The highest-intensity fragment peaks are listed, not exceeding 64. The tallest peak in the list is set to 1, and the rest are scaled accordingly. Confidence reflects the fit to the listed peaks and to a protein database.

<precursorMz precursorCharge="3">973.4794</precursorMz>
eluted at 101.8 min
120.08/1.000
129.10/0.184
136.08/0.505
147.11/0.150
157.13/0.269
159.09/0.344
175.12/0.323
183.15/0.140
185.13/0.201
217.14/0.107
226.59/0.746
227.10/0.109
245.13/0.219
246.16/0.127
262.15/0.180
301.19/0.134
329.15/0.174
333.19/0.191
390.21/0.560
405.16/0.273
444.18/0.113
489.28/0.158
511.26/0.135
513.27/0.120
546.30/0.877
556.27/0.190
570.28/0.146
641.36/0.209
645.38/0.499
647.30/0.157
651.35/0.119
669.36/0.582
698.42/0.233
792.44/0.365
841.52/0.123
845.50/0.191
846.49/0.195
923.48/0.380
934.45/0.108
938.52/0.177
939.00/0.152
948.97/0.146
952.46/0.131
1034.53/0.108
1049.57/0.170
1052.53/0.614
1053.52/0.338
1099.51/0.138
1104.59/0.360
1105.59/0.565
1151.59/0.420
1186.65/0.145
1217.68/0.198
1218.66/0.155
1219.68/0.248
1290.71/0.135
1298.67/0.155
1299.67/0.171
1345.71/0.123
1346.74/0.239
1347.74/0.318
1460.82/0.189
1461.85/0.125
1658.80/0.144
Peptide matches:
1. AIAGEAGVPFFSISGSEFVEMFVGVGASR (fairly high)
Theoretical neutral mass: 2917.4320 Da
Matched intensity: 50%
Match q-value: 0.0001
Neutral mass: 2917.416 Da
Stretches of unproven order: A1-I2, A3-A6, P9-I13, S14-E17
Peak annotations:
120.08/1.000 Imm-F
129.10/0.184 n/a
136.08/0.505 n/a
147.11/0.150 n/a
157.13/0.269 a2
159.09/0.344 n/a
175.12/0.323 y1
183.15/0.140 n/a
185.13/0.201 b2
217.14/0.107 n/a
226.59/0.746 n/a
227.10/0.109 n/a
245.13/0.219 y2-NH3
246.16/0.127 n/a
262.15/0.180 y2
301.19/0.134 n/a
329.15/0.174 int. AGEA
333.19/0.191 y3
390.21/0.560 y4
405.16/0.273 n/a
444.18/0.113 n/a
489.28/0.158 y5
511.26/0.135 n/a
513.27/0.120 b6
546.30/0.877 y6
556.27/0.190 n/a
570.28/0.146 b7
641.36/0.209 a8
645.38/0.499 y7
647.30/0.157 n/a
651.35/0.119 b8-H2O
669.36/0.582 b8
698.42/0.233 n/a
792.44/0.365 y8
841.52/0.123 n/a
845.50/0.191 n/a
846.49/0.195 n/a
923.48/0.380 y9
934.45/0.108 n/a
938.52/0.177 n/a
939.00/0.152 n/a
948.97/0.146 n/a
952.46/0.131 n/a
1034.53/0.108 y10-H2O
1049.57/0.170 n/a
1052.53/0.614 y10
1053.52/0.338 n/a
1099.51/0.138 n/a
1104.59/0.360 n/a
1105.59/0.565 n/a
1151.59/0.420 y11
1186.65/0.145 n/a
1217.68/0.198 n/a
1218.66/0.155 n/a
1219.68/0.248 n/a
1290.71/0.135 n/a
1298.67/0.155 y12
1299.67/0.171 y12 13C
1345.71/0.123 n/a
1346.74/0.239 n/a
1347.74/0.318 n/a
1460.82/0.189 n/a
1461.85/0.125 n/a
1658.80/0.144 y16

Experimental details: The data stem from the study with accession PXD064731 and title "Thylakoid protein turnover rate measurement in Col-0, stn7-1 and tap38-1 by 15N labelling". The sample was sourced from Arabidopsis thaliana. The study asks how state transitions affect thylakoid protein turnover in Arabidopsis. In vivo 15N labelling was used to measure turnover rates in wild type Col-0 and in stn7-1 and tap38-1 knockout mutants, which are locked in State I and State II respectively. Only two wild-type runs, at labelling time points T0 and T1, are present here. Sample conditions: strain: Col-0; genotype: wild type; treatment: 15N metabolic labelling. Cleaved with trypsin. Data were collected with HCD fragmentation on Orbitrap Exploris 240.